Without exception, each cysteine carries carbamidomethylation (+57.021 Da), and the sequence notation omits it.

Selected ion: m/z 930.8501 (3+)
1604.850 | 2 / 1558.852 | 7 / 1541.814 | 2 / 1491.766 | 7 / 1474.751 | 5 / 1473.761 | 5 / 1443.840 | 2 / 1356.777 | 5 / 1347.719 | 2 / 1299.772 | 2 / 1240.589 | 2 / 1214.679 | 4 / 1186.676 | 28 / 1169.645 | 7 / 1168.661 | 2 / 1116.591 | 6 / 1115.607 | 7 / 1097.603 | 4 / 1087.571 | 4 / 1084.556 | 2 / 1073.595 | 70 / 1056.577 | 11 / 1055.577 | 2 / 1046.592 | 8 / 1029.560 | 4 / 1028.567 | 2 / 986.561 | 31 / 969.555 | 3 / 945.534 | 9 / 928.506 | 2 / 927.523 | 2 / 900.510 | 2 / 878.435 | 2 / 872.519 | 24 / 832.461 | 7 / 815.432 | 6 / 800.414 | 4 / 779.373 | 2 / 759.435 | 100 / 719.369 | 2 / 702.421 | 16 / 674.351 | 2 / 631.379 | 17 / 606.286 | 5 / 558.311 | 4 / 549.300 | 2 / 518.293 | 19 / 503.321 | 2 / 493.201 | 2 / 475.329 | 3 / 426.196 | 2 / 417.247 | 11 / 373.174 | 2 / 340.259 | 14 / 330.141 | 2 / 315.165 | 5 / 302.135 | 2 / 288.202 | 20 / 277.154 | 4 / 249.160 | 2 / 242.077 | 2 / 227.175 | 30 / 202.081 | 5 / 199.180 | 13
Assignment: LLLYSNQLTSVDSGLLSNLGALTELR, 99%
Formula: C123H208N32O41 | Calculated mass: 2789.5175 Da | Mass error: +3.9 ppm | Intensity explained: 92% | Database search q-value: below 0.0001 | Organism: Mus musculus
Identified fragments: y7 = 759.435; y10 = 1073.595; y9 = 986.561; b2 = 227.175; y11 = 1186.676; y8 = 872.519; y2 = 288.202; y4 = 518.293; y5 = 631.379; y6 = 702.421; b3 = 340.259; a2 = 199.180; y3 = 417.247; y10-NH3 = 1056.577; b8 = 945.534; b9 = 1046.592; y15 = 1558.852; b7 = 832.461; b10-H2O = 1115.607; b14 = 1491.766; y11-NH3 = 1169.645; b10-NH3 = 1116.591; b7-NH3 = 815.432; internal SN = 202.081; b14-NH3 = 1474.751; y13 = 1356.777; b14-H2O = 1473.761; internal LSN = 315.165; b11-H2O = 1214.679; b9-NH3 = 1029.560; internal LY = 277.154; a4 = 475.329; internal DSGL = 373.174; b8-NH3 = 928.506; internal SVD = 302.135; y15-NH3 = 1541.814; internal YSNQ = 493.201; y11-H2O = 1168.661; b12 = 1347.719; b15 = 1604.850; b8-H2O = 927.523; y12 = 1299.772; internal SNQ = 330.141; b4 = 503.321; internal LY-CO = 249.160; y10-H2O = 1055.577; b9-H2O = 1028.567

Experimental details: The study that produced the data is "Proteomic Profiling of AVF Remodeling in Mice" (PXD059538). The sample analysed here came from Mus musculus. Experimental condition: material: inferior vena cava tissue; time: postoperative day 7. Protease used: trypsin. The instrument in this experiment was Q Exactive HF.